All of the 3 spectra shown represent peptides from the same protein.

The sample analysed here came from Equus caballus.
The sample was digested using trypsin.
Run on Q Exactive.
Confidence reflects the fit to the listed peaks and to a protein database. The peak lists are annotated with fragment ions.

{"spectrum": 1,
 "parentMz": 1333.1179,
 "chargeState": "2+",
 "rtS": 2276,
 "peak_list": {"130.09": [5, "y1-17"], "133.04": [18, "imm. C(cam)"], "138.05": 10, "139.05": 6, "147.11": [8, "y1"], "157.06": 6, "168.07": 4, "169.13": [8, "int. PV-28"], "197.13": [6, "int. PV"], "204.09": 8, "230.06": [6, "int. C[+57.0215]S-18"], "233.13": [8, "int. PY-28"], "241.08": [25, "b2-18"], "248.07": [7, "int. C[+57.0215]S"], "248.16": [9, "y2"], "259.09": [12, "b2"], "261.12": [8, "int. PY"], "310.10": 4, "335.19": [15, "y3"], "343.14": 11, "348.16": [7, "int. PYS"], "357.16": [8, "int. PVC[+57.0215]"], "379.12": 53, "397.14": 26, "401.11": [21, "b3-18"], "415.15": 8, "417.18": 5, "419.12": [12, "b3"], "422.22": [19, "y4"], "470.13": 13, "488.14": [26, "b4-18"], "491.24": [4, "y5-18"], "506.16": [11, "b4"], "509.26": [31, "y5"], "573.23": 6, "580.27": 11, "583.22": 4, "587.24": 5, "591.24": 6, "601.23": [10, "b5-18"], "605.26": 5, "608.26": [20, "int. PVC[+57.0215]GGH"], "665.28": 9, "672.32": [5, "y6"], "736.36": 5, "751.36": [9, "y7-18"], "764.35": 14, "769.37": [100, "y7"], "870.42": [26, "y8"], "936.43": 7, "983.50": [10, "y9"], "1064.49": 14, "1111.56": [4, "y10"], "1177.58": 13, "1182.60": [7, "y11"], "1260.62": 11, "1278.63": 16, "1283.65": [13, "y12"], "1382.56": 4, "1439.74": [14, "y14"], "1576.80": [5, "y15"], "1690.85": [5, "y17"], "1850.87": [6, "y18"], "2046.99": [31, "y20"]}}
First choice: EEC[+57.0215]SIPVC[+57.0215]GGHGVTAQLTPYSSSTK (confidence 0.99)

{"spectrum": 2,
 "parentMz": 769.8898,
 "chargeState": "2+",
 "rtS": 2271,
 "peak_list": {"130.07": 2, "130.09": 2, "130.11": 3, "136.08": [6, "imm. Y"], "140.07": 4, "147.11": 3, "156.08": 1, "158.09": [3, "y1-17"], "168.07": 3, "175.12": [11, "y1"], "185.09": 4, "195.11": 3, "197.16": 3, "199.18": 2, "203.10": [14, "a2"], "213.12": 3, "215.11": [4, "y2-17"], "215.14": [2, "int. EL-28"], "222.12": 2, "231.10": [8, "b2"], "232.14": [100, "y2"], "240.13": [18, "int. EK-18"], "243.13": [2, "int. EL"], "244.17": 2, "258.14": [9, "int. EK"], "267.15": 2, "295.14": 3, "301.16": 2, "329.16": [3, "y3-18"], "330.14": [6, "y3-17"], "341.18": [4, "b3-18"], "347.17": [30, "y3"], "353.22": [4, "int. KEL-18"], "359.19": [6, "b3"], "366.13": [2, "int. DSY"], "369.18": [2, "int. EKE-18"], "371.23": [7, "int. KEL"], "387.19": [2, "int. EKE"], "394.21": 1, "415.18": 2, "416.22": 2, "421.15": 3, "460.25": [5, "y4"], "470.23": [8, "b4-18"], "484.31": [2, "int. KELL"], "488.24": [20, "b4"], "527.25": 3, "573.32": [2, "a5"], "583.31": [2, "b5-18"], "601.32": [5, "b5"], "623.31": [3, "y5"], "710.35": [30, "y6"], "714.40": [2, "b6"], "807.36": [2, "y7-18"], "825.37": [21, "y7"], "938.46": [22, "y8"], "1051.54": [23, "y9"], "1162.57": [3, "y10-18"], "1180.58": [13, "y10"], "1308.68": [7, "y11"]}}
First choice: TEKELLDSYIDGR (confidence 0.99)

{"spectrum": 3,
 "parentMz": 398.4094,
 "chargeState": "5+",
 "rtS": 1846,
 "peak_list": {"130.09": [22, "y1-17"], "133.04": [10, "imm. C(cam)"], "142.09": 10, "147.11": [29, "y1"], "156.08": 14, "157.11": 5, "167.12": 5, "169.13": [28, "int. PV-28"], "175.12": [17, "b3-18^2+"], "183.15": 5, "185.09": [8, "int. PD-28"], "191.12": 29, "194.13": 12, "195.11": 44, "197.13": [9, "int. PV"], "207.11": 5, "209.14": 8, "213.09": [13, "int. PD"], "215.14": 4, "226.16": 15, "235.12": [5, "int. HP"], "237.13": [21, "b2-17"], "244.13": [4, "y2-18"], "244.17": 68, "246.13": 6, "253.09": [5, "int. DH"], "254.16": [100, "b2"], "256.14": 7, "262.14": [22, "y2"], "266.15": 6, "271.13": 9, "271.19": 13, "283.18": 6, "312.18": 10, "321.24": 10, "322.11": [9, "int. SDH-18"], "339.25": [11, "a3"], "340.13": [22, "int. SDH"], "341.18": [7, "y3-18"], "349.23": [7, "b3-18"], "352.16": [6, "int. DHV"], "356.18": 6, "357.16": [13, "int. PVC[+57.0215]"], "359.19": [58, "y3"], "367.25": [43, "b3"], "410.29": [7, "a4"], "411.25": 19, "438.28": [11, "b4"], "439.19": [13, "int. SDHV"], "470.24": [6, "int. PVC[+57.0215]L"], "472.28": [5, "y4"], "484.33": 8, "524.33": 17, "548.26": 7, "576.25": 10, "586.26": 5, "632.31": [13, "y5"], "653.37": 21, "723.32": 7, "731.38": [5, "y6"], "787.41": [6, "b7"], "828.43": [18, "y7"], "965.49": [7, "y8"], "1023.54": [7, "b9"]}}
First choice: RPIAFSDHVHPVC[+57.0215]LPDK (confidence 0.99)

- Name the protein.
  Prothrombin (F2, F7BFJ1).

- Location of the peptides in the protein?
  EECSIPVCGGHGVTAQLTPYSSSTK (180-204), TEKELLDSYIDGR (351-363), RPIAFSDHVHPVCLPDK (470-486).

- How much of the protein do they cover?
  The peptides include 55 of the 622 residues of the protein (9%).